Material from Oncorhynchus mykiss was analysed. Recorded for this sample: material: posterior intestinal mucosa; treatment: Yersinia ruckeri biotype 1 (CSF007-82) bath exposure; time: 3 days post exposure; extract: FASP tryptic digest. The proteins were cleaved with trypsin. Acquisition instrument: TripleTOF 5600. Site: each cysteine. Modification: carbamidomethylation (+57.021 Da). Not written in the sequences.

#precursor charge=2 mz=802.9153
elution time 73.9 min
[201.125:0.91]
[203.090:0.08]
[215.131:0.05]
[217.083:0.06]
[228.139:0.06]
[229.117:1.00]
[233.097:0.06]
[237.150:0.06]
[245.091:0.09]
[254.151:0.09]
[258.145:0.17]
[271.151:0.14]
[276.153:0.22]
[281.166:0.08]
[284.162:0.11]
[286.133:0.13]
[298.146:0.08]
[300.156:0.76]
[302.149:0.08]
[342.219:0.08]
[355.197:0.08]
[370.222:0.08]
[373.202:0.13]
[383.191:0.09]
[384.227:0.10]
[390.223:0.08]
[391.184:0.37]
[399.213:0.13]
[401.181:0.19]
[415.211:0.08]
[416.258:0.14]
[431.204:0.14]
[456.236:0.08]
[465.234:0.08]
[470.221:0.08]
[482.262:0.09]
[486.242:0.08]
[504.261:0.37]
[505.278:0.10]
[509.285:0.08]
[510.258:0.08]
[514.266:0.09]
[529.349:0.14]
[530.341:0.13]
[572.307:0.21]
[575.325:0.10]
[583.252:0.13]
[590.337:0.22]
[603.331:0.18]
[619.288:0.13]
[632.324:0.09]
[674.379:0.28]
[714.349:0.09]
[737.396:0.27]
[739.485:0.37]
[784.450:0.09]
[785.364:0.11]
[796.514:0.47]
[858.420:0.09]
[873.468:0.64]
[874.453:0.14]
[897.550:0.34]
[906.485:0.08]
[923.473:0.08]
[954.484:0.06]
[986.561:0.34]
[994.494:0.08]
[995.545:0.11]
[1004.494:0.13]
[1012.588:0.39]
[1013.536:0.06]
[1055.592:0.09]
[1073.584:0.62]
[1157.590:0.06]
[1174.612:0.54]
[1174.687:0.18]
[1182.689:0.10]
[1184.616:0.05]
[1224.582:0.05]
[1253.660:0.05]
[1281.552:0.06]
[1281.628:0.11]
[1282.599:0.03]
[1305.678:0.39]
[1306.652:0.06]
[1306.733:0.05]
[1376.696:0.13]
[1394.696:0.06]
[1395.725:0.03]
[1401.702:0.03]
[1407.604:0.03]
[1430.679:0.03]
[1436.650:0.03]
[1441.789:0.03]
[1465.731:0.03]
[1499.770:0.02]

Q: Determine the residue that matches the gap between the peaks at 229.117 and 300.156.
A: That is a gap of 71.039, so it matches alanine (A) (residue mass 71.037).

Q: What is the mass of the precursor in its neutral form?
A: A neutral mass of 1603.816 Da follows from (m/z − 1.00728) × 2.

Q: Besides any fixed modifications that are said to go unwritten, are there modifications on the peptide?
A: No.

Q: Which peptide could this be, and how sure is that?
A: {"DLAMTSLAQAVLDEK": "99%"}

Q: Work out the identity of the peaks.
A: b2 229.117, a2 201.125, b3 300.156, y8 873.468, y10 1073.584, y11 1174.612, y12 1305.678, y3 391.184, y4 504.261, y9 986.561, y6 674.379, y2 276.153, y5 603.331, y2-H2O 258.145, b4 431.204, y13 1376.696, LAQA internal 384.227, b7-H2O 714.349, y10-H2O 1055.592, MT internal 233.097, y11-NH3 1157.590

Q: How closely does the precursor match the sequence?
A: Error +2.1 ppm vs. calculated m/z 802.9136.

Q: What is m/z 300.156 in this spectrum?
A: m/z 300.156 is due to b3, that is, the first 3 residues (DLA), charge 1+.

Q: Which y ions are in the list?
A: y2, y3, y4, y5, y6, y8, y9, y10, y11, y12 and y13.

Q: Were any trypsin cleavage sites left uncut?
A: Missed cleavages: none.